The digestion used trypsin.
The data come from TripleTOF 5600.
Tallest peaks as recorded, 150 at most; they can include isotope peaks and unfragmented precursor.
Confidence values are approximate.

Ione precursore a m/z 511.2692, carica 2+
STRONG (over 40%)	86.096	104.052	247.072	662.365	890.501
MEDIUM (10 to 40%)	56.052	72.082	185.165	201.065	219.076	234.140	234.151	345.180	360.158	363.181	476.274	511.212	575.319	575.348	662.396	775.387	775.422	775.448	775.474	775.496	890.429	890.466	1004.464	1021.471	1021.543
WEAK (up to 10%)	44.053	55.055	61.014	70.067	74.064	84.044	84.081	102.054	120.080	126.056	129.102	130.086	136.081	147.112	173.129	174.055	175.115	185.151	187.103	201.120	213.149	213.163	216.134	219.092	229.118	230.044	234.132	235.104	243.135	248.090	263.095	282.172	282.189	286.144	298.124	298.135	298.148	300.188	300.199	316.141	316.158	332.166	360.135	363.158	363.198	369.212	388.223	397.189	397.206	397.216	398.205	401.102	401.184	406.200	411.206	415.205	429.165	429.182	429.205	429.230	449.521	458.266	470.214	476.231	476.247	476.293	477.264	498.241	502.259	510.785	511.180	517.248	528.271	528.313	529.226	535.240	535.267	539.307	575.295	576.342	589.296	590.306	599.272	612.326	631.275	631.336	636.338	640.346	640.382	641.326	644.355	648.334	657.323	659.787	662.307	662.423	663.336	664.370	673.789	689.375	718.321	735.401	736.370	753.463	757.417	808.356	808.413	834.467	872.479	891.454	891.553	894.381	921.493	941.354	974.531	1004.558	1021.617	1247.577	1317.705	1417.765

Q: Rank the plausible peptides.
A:
  MDISVIESK (prob. 99%)

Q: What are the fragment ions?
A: 72.082 imm V, 84.044 imm E-H2O, 84.081 imm K-NH3, 86.096 imm L/I, 102.054 imm E, 104.052 imm M, 129.102 y1-H2O+, 130.086 y1-NH3+, 147.112 y1+, 173.129 internal IS-CO, 187.103 internal SV, 201.120 internal IS, 216.134 y2-H2O+, 219.076 a2+, 229.118 internal DI, 234.140 y2+, 243.135 internal IE, 247.072 b2+, 300.188 internal ISV, 332.166 a3+, 345.180 y3-H2O+, 360.158 b3+, 363.181 y3+, 388.223 y7++, 429.165 b4-H2O+, 429.230 internal SVIE, 458.266 y4-H2O+, 476.274 y4+, 502.259 prec-H2O++, 575.348 y5+, 576.342 y5+ isotope, 641.326 b6-H2O+, 644.355 y6-H2O+, 662.365 y6+, 757.417 y7-H2O+, 775.448 y7+, 872.479 y8-H2O+, 890.466 y8+

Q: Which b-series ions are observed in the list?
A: b2 and b3.

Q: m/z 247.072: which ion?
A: The ion b2+ gives the peak at m/z 247.072; it corresponds to the first 2 residues (MD), charge 1+.

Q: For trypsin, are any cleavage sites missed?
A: No missed sites.

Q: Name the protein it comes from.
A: Aminopeptidase (Lreu_1883, A5VMP6, Limosilactobacillus reuteri), residues 817 to 825.